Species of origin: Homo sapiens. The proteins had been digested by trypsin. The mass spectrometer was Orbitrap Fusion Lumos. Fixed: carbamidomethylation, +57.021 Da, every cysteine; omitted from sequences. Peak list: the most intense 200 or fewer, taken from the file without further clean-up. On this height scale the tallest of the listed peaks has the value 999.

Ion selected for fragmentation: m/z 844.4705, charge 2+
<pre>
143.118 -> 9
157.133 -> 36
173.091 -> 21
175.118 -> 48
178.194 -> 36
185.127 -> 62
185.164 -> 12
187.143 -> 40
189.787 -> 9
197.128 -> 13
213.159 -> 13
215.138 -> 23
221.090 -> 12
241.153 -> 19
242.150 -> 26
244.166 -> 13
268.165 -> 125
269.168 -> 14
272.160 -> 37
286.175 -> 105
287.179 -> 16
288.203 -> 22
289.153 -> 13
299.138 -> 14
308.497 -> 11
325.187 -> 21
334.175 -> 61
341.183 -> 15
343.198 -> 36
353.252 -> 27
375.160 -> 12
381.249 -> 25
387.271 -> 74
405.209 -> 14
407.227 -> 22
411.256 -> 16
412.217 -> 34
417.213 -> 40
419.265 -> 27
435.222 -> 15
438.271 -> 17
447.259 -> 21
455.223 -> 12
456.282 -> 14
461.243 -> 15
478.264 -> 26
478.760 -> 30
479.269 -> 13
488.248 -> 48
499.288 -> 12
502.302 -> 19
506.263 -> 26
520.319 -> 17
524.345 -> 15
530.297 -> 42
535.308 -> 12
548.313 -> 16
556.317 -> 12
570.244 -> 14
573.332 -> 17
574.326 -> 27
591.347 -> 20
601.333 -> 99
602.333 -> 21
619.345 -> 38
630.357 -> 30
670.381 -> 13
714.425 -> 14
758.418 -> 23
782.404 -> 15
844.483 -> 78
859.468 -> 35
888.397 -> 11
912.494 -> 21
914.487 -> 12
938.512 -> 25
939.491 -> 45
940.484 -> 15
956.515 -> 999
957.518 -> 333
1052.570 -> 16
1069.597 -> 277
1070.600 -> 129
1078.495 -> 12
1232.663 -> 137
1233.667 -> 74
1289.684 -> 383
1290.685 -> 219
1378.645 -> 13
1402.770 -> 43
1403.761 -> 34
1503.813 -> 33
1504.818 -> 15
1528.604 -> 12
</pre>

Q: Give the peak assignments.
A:
175.12: y1
288.20: y2
387.27: y3
502.30: y4
630.36: y5
758.42: y6
859.47: y7
956.52: y8
478.76: y8(2+)
1069.60: y9
535.31: y9(2+)
1232.66: y10
1289.68: y11
1402.77: y12
1503.81: y13
185.13: b2
286.18: b3
456.28: b5
619.35: b6
938.51: y8-18
939.49: y8-17
1052.57: y9-17
268.17: b3-18
381.25: b4-18
438.27: b5-18
601.33: b6-18
714.43: b7-18
157.13: a2
591.35: a6
173.09: internal AT
185.16: internal VL-28
187.14: internal TL-28
197.13: internal TL-18
213.16: internal VL
215.14: internal TL
221.09: internal GY
272.16: internal TLG
334.18: internal LGY
343.20: internal ATLG
435.22: internal TLGY
447.26: internal LGYL
455.22: internal PTQQ
269.17: b3-18 iso1
287.18: b3 iso1
602.33: b6-18 iso1
957.52: y8 iso1
1070.60: y9 iso1
1233.67: y10 iso1
1290.69: y11 iso1
1504.82: y13 iso1

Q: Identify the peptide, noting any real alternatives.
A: IATLGYLPTQQDVLR (confident)

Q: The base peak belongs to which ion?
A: m/z 956.515 = y8; the last 8 residues (PTQQDVLR), charge 1+.